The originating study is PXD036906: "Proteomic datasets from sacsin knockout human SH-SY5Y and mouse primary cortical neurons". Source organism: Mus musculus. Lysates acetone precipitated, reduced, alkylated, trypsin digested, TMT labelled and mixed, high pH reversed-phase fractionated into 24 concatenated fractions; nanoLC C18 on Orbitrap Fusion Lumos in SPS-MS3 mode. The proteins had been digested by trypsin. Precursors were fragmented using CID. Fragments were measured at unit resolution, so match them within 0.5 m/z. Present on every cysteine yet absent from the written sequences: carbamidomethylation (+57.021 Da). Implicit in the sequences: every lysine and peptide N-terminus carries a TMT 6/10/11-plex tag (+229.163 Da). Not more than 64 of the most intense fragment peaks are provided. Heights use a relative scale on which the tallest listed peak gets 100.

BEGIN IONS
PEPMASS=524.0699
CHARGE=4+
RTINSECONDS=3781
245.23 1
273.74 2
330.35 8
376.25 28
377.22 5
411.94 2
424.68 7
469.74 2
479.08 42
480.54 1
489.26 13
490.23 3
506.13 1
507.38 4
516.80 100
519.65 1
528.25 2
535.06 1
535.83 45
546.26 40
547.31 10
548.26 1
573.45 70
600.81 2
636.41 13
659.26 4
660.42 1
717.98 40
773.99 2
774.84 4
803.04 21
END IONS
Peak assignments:
376.25  y1
489.26  y2
546.26  y3
330.35  y4 2+
600.81  b7 2+
636.41  b8 2+
717.98  b9 2+
774.84  b10 2+
803.04  b11 2+
377.22  y1 13C
490.23  y2 13C
547.31  y3 13C
What it could be:
- DKGEIAQAYIGLK - 99%
Calculated mass: 2092.2501 Da | Mass error: +0.2 ppm | Backbone bonds with an ion: 6 of 12 | Order taken from the database: D1-Q7